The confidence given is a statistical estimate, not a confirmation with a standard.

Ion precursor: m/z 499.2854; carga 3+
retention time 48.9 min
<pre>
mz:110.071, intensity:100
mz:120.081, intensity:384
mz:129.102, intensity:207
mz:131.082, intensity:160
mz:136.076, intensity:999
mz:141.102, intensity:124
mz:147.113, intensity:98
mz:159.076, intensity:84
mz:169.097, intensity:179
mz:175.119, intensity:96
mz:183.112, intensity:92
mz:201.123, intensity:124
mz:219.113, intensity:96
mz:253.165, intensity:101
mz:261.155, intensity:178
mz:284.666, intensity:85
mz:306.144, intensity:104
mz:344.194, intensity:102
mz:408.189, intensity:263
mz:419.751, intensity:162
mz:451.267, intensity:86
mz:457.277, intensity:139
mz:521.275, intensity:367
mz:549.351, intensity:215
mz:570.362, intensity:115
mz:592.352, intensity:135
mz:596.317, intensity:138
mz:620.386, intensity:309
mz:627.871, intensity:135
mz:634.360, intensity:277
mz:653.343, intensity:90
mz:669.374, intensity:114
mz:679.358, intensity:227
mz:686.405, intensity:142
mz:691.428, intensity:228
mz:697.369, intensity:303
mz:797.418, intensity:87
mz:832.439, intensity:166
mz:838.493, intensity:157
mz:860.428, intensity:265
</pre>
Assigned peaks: 110.071 is Imm-H, 120.081 is Imm-F, 129.102 is y1-H2O, 147.113 is y1, 451.267 is y12^3, 549.351 is y4, 592.352 is y10^2, 627.871 is y11^2, 686.405 is y5
Rank 1: GSPAIN[Deamidated]VAVHVFRK [favoured]
Observed mass: 1494.834 Da

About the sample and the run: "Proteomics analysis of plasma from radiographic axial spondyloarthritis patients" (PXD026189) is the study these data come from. Origin (species): Homo sapiens. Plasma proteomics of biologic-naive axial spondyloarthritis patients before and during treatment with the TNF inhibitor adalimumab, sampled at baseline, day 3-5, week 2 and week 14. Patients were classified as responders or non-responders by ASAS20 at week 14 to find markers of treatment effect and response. The sample: material: depleted plasma; treatment: adalimumab; clinical group: axial spondyloarthritis, responder. The digesting enzyme was trypsin. Acquisition instrument: Q Exactive HF.